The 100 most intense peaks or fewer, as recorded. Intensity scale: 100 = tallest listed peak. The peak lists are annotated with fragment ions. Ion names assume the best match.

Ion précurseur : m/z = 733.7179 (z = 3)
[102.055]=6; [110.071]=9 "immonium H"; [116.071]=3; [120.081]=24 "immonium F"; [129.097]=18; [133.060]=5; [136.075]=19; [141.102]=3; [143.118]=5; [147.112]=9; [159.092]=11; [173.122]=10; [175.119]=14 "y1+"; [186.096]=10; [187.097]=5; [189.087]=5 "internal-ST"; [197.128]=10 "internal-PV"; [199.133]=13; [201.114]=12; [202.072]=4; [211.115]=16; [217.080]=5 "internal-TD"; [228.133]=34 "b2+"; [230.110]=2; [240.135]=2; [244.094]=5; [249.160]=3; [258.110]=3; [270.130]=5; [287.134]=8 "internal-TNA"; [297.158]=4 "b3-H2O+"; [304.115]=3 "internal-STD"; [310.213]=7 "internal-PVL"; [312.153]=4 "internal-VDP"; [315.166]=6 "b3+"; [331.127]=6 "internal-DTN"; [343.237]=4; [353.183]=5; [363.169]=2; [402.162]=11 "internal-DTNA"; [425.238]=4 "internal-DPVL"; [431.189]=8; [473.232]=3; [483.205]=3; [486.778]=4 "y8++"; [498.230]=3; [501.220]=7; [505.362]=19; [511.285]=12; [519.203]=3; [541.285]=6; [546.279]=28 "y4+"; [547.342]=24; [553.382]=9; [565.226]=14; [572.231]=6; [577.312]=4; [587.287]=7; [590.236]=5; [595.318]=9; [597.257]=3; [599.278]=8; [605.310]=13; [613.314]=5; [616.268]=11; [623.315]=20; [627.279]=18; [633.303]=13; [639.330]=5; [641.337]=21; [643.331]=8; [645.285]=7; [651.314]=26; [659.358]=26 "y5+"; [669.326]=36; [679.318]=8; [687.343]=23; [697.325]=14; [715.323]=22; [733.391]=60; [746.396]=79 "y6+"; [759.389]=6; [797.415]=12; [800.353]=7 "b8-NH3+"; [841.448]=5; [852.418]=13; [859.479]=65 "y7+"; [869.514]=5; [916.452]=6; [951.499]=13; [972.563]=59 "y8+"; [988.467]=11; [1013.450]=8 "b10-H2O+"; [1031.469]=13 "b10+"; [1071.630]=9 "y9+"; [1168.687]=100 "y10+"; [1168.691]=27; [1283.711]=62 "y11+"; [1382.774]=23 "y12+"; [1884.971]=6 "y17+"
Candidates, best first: {"LNSTDTNAVDPVLLSIFSHR": 0.99}
Modified residues: none
Formula: C96H155N27O32
Intensity explained: 46%
Backbone bonds with an ion: 12 of 19
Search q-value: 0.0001
Residues the ladder does not order: L1-N2, T4-A8, F17-H19

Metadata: Proteins were subjected to digestion with trypsin.